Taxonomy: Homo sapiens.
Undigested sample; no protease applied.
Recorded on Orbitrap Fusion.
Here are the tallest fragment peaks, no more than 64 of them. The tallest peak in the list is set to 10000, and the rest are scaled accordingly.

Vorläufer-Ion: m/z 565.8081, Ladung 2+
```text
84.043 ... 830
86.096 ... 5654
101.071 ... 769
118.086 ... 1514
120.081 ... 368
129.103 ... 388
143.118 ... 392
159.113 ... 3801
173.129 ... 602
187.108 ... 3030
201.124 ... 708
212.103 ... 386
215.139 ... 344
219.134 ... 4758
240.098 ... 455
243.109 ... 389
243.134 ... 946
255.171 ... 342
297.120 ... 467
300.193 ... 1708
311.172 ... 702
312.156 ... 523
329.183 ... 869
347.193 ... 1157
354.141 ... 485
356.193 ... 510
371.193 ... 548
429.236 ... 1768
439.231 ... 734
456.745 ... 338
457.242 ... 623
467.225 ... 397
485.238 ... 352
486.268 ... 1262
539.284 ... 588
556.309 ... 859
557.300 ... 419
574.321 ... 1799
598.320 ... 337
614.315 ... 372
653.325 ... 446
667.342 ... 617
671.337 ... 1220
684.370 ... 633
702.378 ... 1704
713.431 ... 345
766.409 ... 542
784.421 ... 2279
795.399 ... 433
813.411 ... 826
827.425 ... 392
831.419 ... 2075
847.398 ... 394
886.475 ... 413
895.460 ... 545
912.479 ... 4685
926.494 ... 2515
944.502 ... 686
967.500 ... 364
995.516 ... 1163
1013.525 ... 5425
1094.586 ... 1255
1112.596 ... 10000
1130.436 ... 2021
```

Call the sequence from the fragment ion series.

Precursor: m/z 565.8081; charge: 2+; neutral mass: 1129.602 Da.

The y-ion series, read from the C-terminus, with a start of 19.018 (water plus a proton):
y1 118.086: +99.068 = V
y2 219.134: +101.048 = T
y3 347.193: +128.059 = Q
y? 574.321: +227.128 = a gap that could be A + R, or L/I + N, or Q + V
y? 702.378: +128.057 = Q
y? 831.419: +129.041 = E
y? 944.502: +113.083 = L/I
The gap from the last y ion to the whole peptide (MH+) is 186.11, which corresponds to a gap that could be S + V

b series | from N-terminus | start H+ (1.007):
b2 187.108: +186.101 = a gap that could be S + V
b3 300.193: +113.085 = L/I
b4 429.236: +129.043 = E
b6 614.315: +185.079 = a gap that could be A + N, or G + Q
b7 671.337: +57.022 = G
b8 784.421: +113.084 = L/I
b9 912.479: +128.058 = Q
b10 1013.525: +101.046 = T
Going from the last b ion to the whole peptide (MH+ minus water): 99.07 = V

b 614.315 plus y 574.321 differs from the neutral mass plus two protons by 57.02 = G

Combined: (186.101 Da)LEQGGLQTV. These steps give only the mass of each gap. Any L could be I.

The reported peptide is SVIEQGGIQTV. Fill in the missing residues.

186.101 = SV (calculated 186.100)
Peptide mass: 1129.598 Da (calculated).

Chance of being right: 99%
Assigned peaks:
L/I immonium	86.096
b10	1013.525
y2	219.134
b9	912.479
a2	159.113
b2	187.108
y9-H2O	926.494
b8	784.421
y8	831.419
y6	574.321
b4	429.236
b3	300.193
y7	702.378
y1	118.086
b7	671.337
b10-H2O	995.516
y3	347.193
int(IE)	243.134
y3-H2O	329.183
y6-H2O	556.309
E-H2O immonium	84.043
y8-H2O	813.411
Q immonium	101.071
y2-H2O	201.124
y9	944.502
y7-H2O	684.370
b5-H2O	539.284
int(IEQ)	371.193
b9-NH3	895.460
b8-H2O	766.409
int(QGGI)	356.193
b7-H2O	653.325
int(QGG)	243.109
b6	614.315
int(IE-CO)	215.139